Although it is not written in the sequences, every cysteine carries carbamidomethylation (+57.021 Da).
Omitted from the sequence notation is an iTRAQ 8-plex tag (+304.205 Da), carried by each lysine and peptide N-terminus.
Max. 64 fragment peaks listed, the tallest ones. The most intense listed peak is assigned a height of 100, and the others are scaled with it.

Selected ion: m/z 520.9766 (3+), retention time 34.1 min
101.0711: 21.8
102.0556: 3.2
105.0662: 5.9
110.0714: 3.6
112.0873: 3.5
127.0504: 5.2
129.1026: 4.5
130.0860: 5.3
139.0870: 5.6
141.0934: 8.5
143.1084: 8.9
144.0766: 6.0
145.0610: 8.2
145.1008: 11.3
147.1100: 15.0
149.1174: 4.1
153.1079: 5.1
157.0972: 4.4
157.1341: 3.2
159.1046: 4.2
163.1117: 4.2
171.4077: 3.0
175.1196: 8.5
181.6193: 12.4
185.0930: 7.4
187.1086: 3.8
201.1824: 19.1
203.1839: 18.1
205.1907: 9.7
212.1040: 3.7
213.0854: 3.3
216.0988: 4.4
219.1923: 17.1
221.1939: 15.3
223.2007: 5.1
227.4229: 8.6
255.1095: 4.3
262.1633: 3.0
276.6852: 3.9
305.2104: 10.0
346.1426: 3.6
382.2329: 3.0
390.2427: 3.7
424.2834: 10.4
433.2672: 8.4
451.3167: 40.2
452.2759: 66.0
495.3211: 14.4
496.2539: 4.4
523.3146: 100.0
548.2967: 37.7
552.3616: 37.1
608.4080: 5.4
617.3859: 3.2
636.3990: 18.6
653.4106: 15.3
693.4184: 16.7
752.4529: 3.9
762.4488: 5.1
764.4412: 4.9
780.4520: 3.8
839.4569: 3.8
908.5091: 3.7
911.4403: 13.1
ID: FAIGSQTTK
Chance of being right: 99%
Elemental formula: C56[13C]14H117N17[15N]2O20 | Monoisotopic mass: 1559.9133 Da | Share of listed intensity explained: 54% | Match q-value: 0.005 | Order not shown by the fragments: none
Marked peaks:
101.0711: 21.8 Imm-Q
102.0556: 3.2 ?
105.0662: 5.9 ?
110.0714: 3.6 ?
112.0873: 3.5 ?
127.0504: 5.2 int GS-H2O
129.1026: 4.5 ?
130.0860: 5.3 ?
139.0870: 5.6 ?
141.0934: 8.5 ?
143.1084: 8.9 ?
144.0766: 6.0 ?
145.0610: 8.2 int GS
145.1008: 11.3 ?
147.1100: 15.0 ?
149.1174: 4.1 ?
153.1079: 5.1 ?
157.0972: 4.4 ?
157.1341: 3.2 ?
159.1046: 4.2 ?
163.1117: 4.2 ?
171.4077: 3.0 ?
175.1196: 8.5 ?
181.6193: 12.4 ?
185.0930: 7.4 ?
187.1086: 3.8 ?
201.1824: 19.1 ?
203.1839: 18.1 ?
205.1907: 9.7 ?
212.1040: 3.7 ?
213.0854: 3.3 ?
216.0988: 4.4 int SQ
219.1923: 17.1 ?
221.1939: 15.3 ?
223.2007: 5.1 ?
227.4229: 8.6 ?
255.1095: 4.3 ?
262.1633: 3.0 ?
276.6852: 3.9 y2 2+
305.2104: 10.0 tag ion
346.1426: 3.6 ?
382.2329: 3.0 y4-H2O 2+
390.2427: 3.7 ?
424.2834: 10.4 a1
433.2672: 8.4 ?
451.3167: 40.2 y1
452.2759: 66.0 b1
495.3211: 14.4 a2
496.2539: 4.4 ?
523.3146: 100.0 b2
548.2967: 37.7 ?
552.3616: 37.1 y2
608.4080: 5.4 a3
617.3859: 3.2 ?
636.3990: 18.6 b3
653.4106: 15.3 y3
693.4184: 16.7 b4
752.4529: 3.9 a5
762.4488: 5.1 ?
764.4412: 4.9 y4-NH3
780.4520: 3.8 b5
839.4569: 3.8 ?
908.5091: 3.7 b6
911.4403: 13.1 ?

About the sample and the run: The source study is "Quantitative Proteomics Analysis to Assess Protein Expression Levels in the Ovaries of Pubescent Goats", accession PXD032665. Species: Capra hircus. Sample conditions: strain: Anhui white goat; material: ovary; itraq mix: prepubertal and pubertal ovaries. The proteins were cleaved with trypsin. MS instrument: Q Exactive HF.